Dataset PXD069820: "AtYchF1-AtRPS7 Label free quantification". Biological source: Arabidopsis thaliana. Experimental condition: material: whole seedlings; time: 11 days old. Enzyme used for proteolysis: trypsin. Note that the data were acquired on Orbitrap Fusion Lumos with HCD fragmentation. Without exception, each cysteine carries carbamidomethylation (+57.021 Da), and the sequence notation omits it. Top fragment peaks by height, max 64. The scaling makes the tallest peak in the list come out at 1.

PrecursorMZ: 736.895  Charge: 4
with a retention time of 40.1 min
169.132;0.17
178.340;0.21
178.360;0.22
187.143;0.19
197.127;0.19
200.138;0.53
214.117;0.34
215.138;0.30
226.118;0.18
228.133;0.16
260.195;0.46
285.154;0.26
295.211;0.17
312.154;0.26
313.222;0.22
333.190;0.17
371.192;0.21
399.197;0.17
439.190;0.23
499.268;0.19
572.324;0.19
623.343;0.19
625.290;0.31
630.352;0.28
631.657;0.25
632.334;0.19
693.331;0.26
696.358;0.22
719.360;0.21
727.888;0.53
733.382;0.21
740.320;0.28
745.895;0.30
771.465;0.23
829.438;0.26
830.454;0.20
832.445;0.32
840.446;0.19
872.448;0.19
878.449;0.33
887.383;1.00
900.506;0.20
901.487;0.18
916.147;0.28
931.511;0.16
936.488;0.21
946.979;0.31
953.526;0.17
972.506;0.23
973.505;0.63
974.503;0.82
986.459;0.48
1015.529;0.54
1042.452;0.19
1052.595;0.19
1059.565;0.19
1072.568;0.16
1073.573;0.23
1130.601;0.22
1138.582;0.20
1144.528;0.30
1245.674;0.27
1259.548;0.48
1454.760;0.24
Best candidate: AKLEQVGNLVHDSVPVDKDEANNLVIK - strong
Share of listed intensity explained: 38%
Residues whose order the peaks leave open: A1-K2, E4-V6, G7-N8, D12-S13, P15-D17, A21-V25, I26-K27
Ion assignments: 260.20 y2+, 771.47 y7+, 900.51 y8+, 1015.53 y9+, 572.32 y10++, 1454.76 y13+, 727.89 y13++, 878.45 y16++, 946.98 y17++, 631.66 y17+++, 1138.58 y21++, 200.14 b2+, 313.22 b3+, 840.45 b8+, 953.53 b9+, 1052.60 b10+, 696.36 b13++, 745.90 b14++, 499.27 y9-H2O++, 295.21 b3-H2O+, 285.15 internal-QVG, 312.15 internal-PVD, 371.19 internal-LEQ, 399.20 internal-QVGN, 439.19 internal-VHDS